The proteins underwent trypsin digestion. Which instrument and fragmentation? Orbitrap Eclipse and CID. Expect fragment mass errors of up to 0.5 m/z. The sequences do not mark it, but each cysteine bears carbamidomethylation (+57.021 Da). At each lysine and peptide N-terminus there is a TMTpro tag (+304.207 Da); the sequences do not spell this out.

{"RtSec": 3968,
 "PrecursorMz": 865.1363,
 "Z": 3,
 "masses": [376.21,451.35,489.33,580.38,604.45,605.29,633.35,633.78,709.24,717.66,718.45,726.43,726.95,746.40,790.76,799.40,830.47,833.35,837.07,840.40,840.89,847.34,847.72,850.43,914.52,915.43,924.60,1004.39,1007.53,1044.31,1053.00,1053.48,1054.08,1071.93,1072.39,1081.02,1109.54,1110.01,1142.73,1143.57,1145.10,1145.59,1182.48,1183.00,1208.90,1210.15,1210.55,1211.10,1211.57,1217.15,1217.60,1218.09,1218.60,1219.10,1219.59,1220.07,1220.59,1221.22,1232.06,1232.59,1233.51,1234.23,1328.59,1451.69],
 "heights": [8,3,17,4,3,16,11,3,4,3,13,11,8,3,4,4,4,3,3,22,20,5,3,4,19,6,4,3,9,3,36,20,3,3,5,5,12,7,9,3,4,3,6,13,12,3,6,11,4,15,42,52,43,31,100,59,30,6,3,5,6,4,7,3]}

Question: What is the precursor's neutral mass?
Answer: Using (m/z − 1.00728) × 3, the mass is 2592.387 Da.

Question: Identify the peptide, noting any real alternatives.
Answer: ALPNVDVEGEGLRTEEEK
Certainty: 0.99
Competing matches: none

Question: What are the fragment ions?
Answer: b1 (376.21) | y1 (451.35) | b2 (489.33) | y2 (580.38) | y7²⁺ (605.29) | y8²⁺ (633.35) | y10²⁺ (726.43) | b5 (799.40) | y12²⁺ (840.40) | b6 (914.52) | b6 13C (915.43) | b16²⁺ (1007.53) | y16²⁺ (1053.00) | y17²⁺ (1109.54) | b8 (1142.73) | b8 13C (1143.57) | y7 (1208.90) | b10 (1328.59) | y10 (1451.69)

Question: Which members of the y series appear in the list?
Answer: y1, y2, y7, y8, y10, y12, y16 and y17.